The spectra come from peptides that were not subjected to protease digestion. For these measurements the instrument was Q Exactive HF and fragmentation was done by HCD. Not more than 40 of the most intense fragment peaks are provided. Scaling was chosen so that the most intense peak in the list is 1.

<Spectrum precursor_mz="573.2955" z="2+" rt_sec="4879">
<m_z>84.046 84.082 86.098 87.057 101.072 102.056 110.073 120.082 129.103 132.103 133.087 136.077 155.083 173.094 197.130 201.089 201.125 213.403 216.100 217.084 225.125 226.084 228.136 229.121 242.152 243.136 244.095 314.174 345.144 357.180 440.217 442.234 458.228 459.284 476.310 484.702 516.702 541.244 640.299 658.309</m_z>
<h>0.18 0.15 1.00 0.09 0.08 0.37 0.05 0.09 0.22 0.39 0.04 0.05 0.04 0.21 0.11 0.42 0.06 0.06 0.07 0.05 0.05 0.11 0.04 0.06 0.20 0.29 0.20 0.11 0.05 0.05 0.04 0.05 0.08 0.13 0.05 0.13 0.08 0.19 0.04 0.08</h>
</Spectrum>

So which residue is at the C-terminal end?
Leucine or isoleucine, written L/I.

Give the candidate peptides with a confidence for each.
AELQTDINEL
P(correct): 99%

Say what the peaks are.
132.103 -> y1, 201.089 -> b2, 314.174 -> b3, 442.234 -> b4, 658.309 -> b6, 243.136 -> y2-H2O, 357.180 -> y3-H2O, 640.299 -> b6-H2O, 173.094 -> a2, 201.125 -> DI-CO internal, 216.100 -> NE-CO internal, 217.084 -> TD internal, 226.084 -> NE-H2O internal, 228.136 -> IN internal, 229.121 -> DI internal, 242.152 -> LQ internal, 244.095 -> NE internal, 345.144 -> QTD internal, 458.228 -> LQTD internal, 84.046 -> immonium E-H2O, 86.098 -> immonium L/I, 87.057 -> immonium N, 101.072 -> immonium Q, 102.056 -> immonium E

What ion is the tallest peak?
m/z 86.098 is assigned as immonium L/I, that is, the immonium ion of leucine or isoleucine.